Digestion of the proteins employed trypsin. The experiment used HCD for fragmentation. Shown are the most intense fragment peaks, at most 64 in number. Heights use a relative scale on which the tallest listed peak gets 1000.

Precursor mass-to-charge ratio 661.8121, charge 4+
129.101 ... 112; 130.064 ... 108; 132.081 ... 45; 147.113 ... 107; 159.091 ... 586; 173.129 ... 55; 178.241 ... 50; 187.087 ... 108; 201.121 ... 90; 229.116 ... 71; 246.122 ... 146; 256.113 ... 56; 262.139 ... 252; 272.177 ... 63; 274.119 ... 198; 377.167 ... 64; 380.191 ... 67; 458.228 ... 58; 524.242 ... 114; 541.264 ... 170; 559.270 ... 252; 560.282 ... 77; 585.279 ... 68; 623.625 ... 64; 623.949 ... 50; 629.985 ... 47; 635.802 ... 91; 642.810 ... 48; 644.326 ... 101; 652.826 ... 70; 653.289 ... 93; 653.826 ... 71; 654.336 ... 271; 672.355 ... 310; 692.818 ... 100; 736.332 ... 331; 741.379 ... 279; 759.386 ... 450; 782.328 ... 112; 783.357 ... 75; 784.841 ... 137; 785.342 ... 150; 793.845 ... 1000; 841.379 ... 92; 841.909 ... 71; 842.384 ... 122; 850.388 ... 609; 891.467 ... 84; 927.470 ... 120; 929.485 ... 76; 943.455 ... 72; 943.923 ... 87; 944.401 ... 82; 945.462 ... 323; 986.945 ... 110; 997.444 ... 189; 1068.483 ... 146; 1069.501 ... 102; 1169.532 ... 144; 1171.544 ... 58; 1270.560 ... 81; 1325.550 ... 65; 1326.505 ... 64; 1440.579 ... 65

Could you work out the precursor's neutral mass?
In daltons, 2643.219, from (m/z − 1.00728) × 4.

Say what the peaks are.
- y1, 147.113
- y2, 262.139
- y3, 377.167
- y4, 524.242
- y5, 653.289
- y6, 782.328
- y8, 997.444
- y9, 1068.483
- y10, 1169.532
- y10++, 585.279
- y11, 1270.560
- y11++, 635.802
- y12++, 692.818
- y13++, 736.332
- y14++, 793.845
- y15++, 850.388
- y17++, 986.945
- b4, 458.228
- b5, 559.270
- b6, 672.355
- b7, 759.386
- b7++, 380.191
- b8, 945.462
- y1-H2O, 129.101
- y14-H2O++, 784.841
- y14-NH3++, 785.342
- y15-H2O++, 841.379
- b5-H2O, 541.264
- b6-H2O, 654.336
- b7-H2O, 741.379
- b8-H2O, 927.470
- int LD, 229.116
- int SW-CO, 246.122
- int SW, 274.119
- immonium W, 159.091

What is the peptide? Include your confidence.
KAEETISWLDSNTTASKEEFDDK
Assignment confidence: confident, 99%
Other candidates: none in contention

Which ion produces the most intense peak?
m/z 793.845 is assigned as y14++, that is, the last 14 residues (DSNTTASKEEFDDK), charge 2+.